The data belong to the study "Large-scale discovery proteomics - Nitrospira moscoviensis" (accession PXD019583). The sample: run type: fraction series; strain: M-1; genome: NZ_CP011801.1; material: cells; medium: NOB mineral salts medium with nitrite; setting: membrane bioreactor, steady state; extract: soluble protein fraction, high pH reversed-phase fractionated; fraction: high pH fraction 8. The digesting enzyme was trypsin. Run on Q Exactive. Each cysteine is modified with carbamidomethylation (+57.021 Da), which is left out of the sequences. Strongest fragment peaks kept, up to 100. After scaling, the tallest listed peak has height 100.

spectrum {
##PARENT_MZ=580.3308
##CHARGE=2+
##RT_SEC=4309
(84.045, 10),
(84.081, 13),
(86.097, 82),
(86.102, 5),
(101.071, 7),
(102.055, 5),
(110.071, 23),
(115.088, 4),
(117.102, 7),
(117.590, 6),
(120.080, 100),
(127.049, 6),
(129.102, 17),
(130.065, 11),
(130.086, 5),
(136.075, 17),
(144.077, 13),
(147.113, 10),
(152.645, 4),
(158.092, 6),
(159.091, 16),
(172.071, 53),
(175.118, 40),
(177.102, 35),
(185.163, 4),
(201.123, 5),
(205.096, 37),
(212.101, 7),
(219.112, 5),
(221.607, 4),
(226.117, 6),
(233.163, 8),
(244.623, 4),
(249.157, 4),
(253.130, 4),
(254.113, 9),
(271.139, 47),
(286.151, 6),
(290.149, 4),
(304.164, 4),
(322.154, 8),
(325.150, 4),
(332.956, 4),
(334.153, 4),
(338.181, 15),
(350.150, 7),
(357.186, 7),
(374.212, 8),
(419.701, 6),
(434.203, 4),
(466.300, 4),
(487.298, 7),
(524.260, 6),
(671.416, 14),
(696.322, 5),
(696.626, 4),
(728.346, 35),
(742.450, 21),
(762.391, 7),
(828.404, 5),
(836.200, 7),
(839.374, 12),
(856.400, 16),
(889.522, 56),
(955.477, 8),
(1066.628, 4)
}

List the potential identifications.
{"NGVFAALLAQR": 0.99}

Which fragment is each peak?
84.045 immonium Q-NH3 | 86.097 immonium L/I | 101.071 immonium Q | 120.080 immonium F | 144.077 a2 | 158.092 y1-NH3 | 172.071 b2 | 175.118 y1 | 219.112 internal FA | 253.130 b3-H2O | 254.113 b3-NH3 | 271.139 b3 | 286.151 y2-NH3 | 290.149 internal FAA | 357.186 y3-NH3 | 374.212 y3 | 487.298 y4 | 671.416 y6 | 742.450 y7 | 889.522 y8
Another precursor seems to contribute: GFVQGFWYR, 2+, precursor 580.28. Ions: 205.096 b2 | 304.164 b3 | 338.181 y2 | 524.260 y3 | 728.346 y5 | 856.400 y6 | 955.477 y7